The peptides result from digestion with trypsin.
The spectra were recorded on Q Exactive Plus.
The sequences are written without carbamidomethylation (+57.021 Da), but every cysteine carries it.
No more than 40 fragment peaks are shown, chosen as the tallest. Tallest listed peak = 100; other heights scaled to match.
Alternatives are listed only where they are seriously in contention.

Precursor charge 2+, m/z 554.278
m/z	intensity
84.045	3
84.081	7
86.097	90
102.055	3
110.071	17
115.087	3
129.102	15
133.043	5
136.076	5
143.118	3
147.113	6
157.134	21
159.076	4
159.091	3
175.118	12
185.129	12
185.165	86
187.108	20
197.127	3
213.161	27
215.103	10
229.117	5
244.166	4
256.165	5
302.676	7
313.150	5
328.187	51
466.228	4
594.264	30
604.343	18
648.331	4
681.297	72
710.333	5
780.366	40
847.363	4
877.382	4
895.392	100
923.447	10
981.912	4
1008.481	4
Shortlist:
- VIDVSGSMSGR: 99%
Chemical formula: C44H78N14O17S
Monoisotopic mass: 1106.5390 Da
Matched intensity: 75%
Bonds covered: 6 of 10
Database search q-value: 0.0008
Precursor neutral mass: 1106.541 Da
Assigned peaks:
- 895.392: y9
- 86.097: L/I immonium
- 185.165: a2
- 681.297: y7
- 328.187: b3
- 780.366: y8
- 594.264: y6
- 213.161: b2
- 187.108: VS internal
- 175.118: y1
- 215.103: DV internal
- 229.117: ID internal
- 1008.481: y10
- 877.382: y9-H2O